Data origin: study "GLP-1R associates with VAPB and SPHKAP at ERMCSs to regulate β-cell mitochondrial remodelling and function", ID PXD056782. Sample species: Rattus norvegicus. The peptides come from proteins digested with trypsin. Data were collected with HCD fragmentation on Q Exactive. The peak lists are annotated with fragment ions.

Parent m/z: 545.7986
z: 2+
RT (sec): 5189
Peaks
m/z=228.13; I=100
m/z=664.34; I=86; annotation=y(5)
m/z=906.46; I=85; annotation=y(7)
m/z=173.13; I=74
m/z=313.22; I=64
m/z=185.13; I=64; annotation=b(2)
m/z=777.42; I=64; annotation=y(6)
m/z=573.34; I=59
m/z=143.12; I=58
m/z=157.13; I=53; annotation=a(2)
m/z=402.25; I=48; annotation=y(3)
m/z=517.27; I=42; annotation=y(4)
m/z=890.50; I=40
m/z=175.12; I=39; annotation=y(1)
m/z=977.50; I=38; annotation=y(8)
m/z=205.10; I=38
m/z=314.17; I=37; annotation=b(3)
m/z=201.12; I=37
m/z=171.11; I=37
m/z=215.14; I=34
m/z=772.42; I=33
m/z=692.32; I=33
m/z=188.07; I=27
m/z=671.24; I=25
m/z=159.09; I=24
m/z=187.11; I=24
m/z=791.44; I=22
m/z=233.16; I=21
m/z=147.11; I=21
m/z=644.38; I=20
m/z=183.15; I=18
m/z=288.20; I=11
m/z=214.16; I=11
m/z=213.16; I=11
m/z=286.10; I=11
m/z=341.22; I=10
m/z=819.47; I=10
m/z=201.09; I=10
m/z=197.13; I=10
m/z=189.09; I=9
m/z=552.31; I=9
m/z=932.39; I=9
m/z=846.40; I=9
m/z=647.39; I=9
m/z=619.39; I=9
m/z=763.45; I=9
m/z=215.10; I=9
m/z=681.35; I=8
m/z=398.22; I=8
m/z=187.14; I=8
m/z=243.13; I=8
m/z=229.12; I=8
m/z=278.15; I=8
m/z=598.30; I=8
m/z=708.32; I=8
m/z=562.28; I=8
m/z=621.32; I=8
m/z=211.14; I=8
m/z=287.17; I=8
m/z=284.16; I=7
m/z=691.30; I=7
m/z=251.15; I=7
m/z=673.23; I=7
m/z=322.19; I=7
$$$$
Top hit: LAELFDLNR
P(correct): 99%
Mods: none
Theoretical neutral mass: 1089.5819 Da
Precursor mass error: +0.7 ppm
Explained intensity: 34%
Cleavages seen: 7 of 8
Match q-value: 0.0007
Protein: Kelch-like protein 22 (Klhl22, D3ZZC3)
Species: Rattus norvegicus
Residues the ladder does not order: L7-N8